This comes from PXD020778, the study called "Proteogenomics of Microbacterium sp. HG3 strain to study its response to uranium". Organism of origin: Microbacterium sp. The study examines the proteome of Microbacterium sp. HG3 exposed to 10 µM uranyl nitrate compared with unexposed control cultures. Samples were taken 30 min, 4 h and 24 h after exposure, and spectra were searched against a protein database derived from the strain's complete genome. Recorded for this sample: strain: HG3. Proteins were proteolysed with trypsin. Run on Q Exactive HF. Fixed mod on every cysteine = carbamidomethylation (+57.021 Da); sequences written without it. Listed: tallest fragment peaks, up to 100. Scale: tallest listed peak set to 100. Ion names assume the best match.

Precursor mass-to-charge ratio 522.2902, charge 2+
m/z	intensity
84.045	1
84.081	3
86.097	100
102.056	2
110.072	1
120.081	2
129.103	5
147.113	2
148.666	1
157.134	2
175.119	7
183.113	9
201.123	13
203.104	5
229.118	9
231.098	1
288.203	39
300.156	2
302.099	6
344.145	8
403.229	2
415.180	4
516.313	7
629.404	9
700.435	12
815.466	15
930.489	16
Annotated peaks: 175.119: y1, 288.203: y2, 403.229: y3, 516.313: y4, 629.404: y5, 700.435: y6, 815.466: y7, 930.489: y8, 229.118: b2, 344.145: b3, 415.180: b4, 201.123: a2, 300.156: internal DAL, 302.099: internal DDA, 86.097: Imm-L/I
Sequences that fit:
1. IDDALLDLR [firm]
Molecular formula: C45H78N12O16; Bonds covered: 8 of 8; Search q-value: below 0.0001; Measured neutral mass: 1042.566 Da